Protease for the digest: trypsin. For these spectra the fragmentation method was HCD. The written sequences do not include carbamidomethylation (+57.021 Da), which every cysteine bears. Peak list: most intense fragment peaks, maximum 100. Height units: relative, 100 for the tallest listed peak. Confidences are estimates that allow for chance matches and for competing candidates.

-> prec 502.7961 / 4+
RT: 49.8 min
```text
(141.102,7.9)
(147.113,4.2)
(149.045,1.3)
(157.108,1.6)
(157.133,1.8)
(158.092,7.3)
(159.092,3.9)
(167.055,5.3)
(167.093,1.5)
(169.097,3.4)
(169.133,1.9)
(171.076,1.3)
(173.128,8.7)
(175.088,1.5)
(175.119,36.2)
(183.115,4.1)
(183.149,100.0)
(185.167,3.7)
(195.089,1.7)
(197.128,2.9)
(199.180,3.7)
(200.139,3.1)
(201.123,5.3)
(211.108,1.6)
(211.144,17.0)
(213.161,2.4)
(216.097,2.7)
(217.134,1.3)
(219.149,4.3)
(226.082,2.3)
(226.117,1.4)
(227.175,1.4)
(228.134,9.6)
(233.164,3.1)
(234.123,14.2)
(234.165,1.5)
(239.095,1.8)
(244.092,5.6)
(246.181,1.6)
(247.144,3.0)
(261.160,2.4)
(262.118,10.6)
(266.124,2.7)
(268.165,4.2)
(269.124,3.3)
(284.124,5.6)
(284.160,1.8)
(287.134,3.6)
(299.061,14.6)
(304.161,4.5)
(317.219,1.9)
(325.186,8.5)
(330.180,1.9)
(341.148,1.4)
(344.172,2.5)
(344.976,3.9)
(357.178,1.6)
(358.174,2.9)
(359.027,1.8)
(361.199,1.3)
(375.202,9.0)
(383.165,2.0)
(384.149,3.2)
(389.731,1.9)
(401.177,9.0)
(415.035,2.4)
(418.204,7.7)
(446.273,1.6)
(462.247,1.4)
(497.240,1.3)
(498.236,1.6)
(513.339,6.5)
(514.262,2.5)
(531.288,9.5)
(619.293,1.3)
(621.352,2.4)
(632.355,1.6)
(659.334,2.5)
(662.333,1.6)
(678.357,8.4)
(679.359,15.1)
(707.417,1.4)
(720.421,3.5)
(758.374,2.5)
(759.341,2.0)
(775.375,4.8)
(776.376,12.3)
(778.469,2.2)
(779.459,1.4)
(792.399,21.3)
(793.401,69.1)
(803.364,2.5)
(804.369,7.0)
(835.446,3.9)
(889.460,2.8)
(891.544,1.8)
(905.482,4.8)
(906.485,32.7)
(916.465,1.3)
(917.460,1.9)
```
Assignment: AKLSSGDVFVILAGHPVAVK (0.90)
Modified residues: none; Elemental formula: C93H154N24O25; Monoisotopic mass: 2007.1517 Da; Precursor mass error: +1.8 ppm; Intensity explained: 6%; Bond coverage: 10 of 19; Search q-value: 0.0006; Measured neutral mass: 2007.155 Da; Residues the ladder does not order: A1-K2, L3-D7, V8-F9, V10-I11, G14-H15, P16-V17
Peak annotations: 513.339 -> y5, 905.482 -> b9, 147.113 -> y1, 183.115 -> b2-NH3, 200.139 -> b2, 659.334 -> b7, 621.352 -> b19+++, 389.731 -> y8++, 317.219 -> y3, 891.544 -> y9, 246.181 -> y2, 446.273 -> y9++, 707.417 -> y7